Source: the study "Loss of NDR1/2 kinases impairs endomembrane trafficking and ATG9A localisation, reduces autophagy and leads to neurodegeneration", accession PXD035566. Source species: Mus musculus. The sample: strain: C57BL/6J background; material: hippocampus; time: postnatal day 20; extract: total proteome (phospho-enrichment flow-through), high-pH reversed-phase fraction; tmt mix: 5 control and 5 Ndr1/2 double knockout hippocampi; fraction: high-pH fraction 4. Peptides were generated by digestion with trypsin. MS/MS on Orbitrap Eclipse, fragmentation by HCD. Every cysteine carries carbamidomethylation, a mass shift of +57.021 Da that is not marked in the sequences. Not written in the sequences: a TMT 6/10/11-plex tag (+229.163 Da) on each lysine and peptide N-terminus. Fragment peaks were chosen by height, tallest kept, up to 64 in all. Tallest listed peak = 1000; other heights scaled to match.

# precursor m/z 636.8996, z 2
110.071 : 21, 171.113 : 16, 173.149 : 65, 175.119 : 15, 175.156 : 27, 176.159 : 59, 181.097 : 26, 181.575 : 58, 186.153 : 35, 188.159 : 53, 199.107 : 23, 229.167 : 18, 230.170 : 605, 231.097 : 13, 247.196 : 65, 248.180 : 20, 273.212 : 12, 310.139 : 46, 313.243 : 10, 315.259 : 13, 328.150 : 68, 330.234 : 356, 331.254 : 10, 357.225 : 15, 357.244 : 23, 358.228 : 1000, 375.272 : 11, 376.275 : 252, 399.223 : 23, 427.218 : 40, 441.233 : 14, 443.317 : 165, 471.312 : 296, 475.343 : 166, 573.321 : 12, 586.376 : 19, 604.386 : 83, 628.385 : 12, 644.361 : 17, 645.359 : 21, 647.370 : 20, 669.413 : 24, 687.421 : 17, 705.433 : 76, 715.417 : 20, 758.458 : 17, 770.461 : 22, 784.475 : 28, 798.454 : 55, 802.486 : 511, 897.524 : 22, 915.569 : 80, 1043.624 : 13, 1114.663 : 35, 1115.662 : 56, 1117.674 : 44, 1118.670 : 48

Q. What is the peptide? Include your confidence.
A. QIPTEVK
Certainty: confident

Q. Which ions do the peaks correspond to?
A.
ion	m/z
internal PT-CO	171.11
internal PT-H2O	181.10
internal PT	199.11
intact tag	230.17
internal TE	231.10
internal PTE-H2O	310.14
internal PTE	328.15
a1	330.23
b1	358.23
y1	376.28
internal PTEV	427.22
internal IPTE	441.23
a2	443.32
b2	471.31
y2	475.34
y3-H2O	586.38
y3	604.39
precursor-NH3++	628.39
b4	669.41
y4-H2O	687.42
y4	705.43
a5	770.46
y5-H2O	784.48
b5	798.45
y5	802.49
b6	897.52
y6	915.57